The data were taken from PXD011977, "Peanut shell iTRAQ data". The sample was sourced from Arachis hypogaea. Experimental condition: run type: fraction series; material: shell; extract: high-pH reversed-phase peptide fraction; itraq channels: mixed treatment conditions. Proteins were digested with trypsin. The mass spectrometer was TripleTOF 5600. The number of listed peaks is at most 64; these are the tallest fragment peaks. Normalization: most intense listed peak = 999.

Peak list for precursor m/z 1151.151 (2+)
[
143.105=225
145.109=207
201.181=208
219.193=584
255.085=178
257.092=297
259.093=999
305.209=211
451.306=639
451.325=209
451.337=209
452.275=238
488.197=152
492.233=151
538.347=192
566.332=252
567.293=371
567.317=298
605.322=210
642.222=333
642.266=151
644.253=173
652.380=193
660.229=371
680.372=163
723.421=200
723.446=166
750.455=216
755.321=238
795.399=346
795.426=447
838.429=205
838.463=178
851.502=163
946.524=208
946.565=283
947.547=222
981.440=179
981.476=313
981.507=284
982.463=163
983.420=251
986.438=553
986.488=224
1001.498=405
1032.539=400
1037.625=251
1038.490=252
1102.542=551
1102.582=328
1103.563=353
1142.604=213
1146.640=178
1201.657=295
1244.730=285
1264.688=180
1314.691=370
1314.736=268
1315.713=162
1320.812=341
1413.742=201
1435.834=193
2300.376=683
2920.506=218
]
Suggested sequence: (itraq8)-FDIDAN(deam)GILSVTAIDK(itraq8)
Reliability: high, 99%
Molecular formula: C89[13C]14H169N23[15N]2O33; Theoretical neutral mass: 2300.2725 Da; Explained intensity: 18%; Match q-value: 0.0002; Observed mass: 2300.287 Da; Order not shown by the fragments: I3-D4, S10-V11, A13-D15
Labelled peaks: y1 451.325, b1 452.275, b2 567.317, y10-NH3²⁺ 652.380, y4 750.455, b4 795.426, y5 851.502, b6 981.476, y7 1037.625, b7 1038.490, b9 1264.688, y10 1320.812, y11 1435.834